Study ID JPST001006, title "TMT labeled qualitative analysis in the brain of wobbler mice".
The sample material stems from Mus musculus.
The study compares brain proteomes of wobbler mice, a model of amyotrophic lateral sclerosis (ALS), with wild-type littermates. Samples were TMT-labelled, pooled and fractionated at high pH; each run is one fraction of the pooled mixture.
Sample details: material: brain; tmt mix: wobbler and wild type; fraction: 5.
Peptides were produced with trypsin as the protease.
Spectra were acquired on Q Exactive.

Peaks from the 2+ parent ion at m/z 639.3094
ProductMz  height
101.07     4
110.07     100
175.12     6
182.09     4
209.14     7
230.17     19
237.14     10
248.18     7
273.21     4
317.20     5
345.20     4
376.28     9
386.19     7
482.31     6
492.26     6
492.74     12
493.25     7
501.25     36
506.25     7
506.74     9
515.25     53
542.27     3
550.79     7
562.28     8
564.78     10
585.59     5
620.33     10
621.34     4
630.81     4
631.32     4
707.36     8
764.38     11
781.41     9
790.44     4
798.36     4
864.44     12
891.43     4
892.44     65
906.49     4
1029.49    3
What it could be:
#1 [+229.1629]-DFQSGQHVM (prob. 0.99)
PTMs: a TMT 6/10/11-plex tag on the N-terminus
Chemical formula: C52[13C]4H85N14[15N]O17S
Calculated mass: 1276.6073 Da
Precursor mass error: -2.4 ppm
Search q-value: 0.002
Protein: Vesicle-fusing ATPase (Nsf, P46460)
Protein positions: 28-36
Protein's organism: Mus musculus
Observed mass: 1276.604 Da
Cleavage: one end was not made by the enzyme
Order not shown by the fragments: none
Peak annotations:
386.19  y3
345.20  b1
492.26  b2
620.33  b3
707.36  b4
764.38  b5
892.44  b6
1029.49  b7
515.25  b7(2+)
564.78  b8(2+)
506.25  b7-H2O(2+)
506.74  b7-NH3(2+)
317.20  a1
864.44  a6
630.81  precursor-NH3(2+)
209.14  int HV-CO
237.14  int HV
101.07  imm. Q
110.07  imm. H
230.17  tag ion